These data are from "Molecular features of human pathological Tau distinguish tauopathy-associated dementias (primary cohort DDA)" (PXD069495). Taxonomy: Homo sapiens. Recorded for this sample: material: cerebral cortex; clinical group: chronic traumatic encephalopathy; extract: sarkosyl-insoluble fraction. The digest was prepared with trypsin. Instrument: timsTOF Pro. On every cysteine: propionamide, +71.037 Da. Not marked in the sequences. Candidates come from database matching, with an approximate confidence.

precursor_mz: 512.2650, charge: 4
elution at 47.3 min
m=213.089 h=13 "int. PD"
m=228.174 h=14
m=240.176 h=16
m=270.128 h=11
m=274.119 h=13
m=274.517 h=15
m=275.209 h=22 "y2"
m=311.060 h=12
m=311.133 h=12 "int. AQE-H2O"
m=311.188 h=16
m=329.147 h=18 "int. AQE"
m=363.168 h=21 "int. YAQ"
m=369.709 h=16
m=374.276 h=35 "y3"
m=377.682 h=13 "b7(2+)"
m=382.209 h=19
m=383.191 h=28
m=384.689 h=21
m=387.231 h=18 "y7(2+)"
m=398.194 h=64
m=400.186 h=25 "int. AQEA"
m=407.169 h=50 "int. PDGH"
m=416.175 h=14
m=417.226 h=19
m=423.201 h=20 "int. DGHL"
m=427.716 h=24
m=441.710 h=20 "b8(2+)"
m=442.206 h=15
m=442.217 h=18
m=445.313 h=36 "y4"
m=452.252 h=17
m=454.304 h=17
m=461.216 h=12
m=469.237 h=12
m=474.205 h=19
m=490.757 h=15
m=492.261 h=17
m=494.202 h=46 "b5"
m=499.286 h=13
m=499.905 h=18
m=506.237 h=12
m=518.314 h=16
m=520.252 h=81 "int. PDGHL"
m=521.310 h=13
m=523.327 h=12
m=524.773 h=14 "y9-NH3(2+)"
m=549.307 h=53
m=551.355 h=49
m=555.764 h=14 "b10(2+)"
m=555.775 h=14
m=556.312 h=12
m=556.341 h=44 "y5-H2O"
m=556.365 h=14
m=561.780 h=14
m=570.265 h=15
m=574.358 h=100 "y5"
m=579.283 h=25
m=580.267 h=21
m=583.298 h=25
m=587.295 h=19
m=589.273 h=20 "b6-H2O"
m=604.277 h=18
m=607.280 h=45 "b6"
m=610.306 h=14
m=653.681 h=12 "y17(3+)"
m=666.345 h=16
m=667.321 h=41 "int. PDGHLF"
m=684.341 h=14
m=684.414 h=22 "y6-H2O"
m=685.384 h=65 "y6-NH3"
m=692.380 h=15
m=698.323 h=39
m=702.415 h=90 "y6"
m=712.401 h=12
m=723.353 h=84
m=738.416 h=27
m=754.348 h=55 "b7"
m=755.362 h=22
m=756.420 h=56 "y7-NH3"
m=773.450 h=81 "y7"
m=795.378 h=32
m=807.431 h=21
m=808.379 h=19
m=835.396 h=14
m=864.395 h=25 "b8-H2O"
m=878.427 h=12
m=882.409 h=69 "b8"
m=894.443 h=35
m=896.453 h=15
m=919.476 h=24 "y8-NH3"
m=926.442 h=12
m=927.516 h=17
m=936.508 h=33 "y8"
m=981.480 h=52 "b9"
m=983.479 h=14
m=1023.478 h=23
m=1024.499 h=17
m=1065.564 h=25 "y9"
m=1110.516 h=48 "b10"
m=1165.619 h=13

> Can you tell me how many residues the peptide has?
It contains 18 residues.

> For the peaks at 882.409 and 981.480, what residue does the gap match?
The gap equals 99.071 and corresponds to valine (V), which has a residue mass of 99.068.

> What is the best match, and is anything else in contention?
1) SPDGHLFQVEYAQEAVKK: 0.99